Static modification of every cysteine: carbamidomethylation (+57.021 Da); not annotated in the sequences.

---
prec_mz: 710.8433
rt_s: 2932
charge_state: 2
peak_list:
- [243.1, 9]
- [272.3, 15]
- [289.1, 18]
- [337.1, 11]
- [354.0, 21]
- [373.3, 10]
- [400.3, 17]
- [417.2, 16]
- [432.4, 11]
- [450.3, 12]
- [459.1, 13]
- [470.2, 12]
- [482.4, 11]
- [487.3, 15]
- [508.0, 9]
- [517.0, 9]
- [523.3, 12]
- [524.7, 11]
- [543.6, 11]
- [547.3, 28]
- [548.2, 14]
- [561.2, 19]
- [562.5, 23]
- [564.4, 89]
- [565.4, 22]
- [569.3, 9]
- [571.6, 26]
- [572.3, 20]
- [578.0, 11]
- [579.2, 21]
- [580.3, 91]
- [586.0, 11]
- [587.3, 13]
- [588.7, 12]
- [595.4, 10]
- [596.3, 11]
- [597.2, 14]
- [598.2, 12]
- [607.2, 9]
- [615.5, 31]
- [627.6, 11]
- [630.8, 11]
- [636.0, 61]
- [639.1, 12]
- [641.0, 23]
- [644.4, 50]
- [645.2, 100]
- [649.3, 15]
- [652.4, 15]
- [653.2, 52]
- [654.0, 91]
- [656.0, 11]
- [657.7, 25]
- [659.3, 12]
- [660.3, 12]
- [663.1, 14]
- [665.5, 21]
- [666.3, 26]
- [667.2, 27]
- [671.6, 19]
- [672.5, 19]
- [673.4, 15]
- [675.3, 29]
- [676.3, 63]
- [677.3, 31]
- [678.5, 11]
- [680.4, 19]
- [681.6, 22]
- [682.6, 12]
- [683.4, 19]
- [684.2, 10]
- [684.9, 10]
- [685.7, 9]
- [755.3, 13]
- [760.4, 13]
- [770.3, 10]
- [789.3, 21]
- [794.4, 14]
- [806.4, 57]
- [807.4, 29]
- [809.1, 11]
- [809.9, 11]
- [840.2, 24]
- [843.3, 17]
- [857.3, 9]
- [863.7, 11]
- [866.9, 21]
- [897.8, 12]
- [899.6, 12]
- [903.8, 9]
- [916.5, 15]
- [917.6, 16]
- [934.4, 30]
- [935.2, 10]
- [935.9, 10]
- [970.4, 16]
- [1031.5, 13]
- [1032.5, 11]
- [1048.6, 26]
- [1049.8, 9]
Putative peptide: DEQNQLEFKRN, probability 99%
Modifications: none
Chemical formula: C59H93N19O22
Theoretical neutral mass: 1419.6743 Da
Error: -1.6 ppm
Matched intensity: 26%
Source protein: Probable peptide transporter ptr2 (ptr2, Q9P380)
Position in protein: 569-579
Protein's organism: Schizosaccharomyces pombe
What each peak is: 564.4 [y4] | 676.3 [y5-NH3] | 806.4 [y6] | 653.2 [y10 2+] | 677.3 [y5-NH3 13C] | 934.4 [y7] | 807.4 [y6 13C] | 547.3 [y4-NH3] | 1048.6 [y8] | 565.4 [y4 13C] | 289.1 [y2] | 417.2 [y3] | 916.5 [y7-H2O] | 597.2 [b5-H2O] | 1031.5 [y8-NH3] | 470.2 [b4-NH3] | 857.3 [b7]

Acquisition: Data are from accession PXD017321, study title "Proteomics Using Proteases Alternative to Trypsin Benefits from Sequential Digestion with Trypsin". Taxon: Schizosaccharomyces pombe OY26. Sample conditions: strain: oy26; material: whole cell lysate; extract: in-gel digest with AspN. Peptides were generated by digestion with Asp-N. Mass spectrometer: LTQ Orbitrap Elite. Fragmentation method: CID. MS2 resolution: low (0.5 m/z tolerance).